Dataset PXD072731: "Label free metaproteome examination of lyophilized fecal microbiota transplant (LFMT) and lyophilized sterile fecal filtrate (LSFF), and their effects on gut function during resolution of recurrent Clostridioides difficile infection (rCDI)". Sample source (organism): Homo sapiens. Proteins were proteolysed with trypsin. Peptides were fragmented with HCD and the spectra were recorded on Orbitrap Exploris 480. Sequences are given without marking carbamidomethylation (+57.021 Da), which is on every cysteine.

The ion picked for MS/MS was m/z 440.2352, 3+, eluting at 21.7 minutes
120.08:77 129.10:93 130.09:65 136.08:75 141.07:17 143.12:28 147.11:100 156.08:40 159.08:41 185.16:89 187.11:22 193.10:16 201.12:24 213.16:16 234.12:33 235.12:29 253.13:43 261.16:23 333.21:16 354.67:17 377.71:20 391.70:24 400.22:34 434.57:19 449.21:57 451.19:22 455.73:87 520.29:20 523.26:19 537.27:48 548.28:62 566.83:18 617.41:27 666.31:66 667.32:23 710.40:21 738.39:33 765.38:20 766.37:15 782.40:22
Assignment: RYEVPHQYVK, 99%
Modifications: none
Error: +0.6 ppm
Intensity explained: 40%
Protein match: Sucrase-isomaltase, intestinal (SI, P14410)
Neutral mass: 1317.684 Da
Ion assignments:
120.08 77 unknown
129.10 93 y1-H2O+
130.09 65 y1-NH3+
136.08 75 immonium Y
141.07 17 unknown
143.12 28 unknown
147.11 100 y1+
156.08 40 unknown
159.08 41 unknown
185.16 89 unknown
187.11 22 unknown
193.10 16 unknown
201.12 24 unknown
213.16 16 unknown
234.12 33 unknown
235.12 29 unknown
253.13 43 unknown
261.16 23 unknown
333.21 16 unknown
354.67 17 unknown
377.71 20 unknown
391.70 24 b6++
400.22 34 unknown
434.57 19 unknown
449.21 57 b3+
451.19 22 unknown
455.73 87 b7++
520.29 20 a4+
523.26 19 unknown
537.27 48 unknown
548.28 62 b4+
566.83 18 unknown
617.41 27 unknown
666.31 66 unknown
667.32 23 unknown
710.40 21 unknown
738.39 33 unknown
765.38 20 unknown
766.37 15 unknown
782.40 22 b6+